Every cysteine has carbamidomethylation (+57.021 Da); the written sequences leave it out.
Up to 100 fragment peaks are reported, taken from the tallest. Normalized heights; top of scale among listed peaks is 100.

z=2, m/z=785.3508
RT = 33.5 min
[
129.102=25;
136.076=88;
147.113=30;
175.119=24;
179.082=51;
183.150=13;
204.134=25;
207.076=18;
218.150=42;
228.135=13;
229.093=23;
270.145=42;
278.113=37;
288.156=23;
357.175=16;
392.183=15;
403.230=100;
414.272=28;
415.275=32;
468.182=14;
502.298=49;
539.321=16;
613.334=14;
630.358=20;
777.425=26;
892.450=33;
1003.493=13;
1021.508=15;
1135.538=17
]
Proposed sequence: (+43.01)-YNNNEDFQVGQAK
ID confidence: very high
Modified residues: carbamylation on the N-terminus
Elemental formula: C66H96N20O25
Calculated monoisotopic mass: 1568.6855 Da
Bond coverage: 9 of 12
From protein: Transketolase (TKT, P29401)
Organism: Homo sapiens
Stretches of unproven order: N4-E5, G10-Q11
Ions assigned: 147.11 y1; 218.15 y2; 403.23 y4; 502.30 y5; 630.36 y6; 777.43 y7; 892.45 y8; 1135.54 y10; 207.08 b1; 129.10 y1-18; 613.33 y6-17; 1003.49 y9-18; 179.08 a1; 228.14 internal QV; 229.09 internal NN; 136.08 immonium Y

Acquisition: The biological material was derived from Homo sapiens. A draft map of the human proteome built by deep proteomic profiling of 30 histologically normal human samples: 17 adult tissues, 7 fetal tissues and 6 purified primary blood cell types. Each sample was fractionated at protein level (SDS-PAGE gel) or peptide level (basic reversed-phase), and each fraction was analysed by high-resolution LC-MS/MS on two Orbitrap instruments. Sample details: clinical group: histologically normal; time: adult; material: monocytes; extract: basic reversed-phase peptide fractionation; method: basic reversed-phase fractionation, LTQ Orbitrap Elite; fraction: 13. Peptide fragmentation: HCD.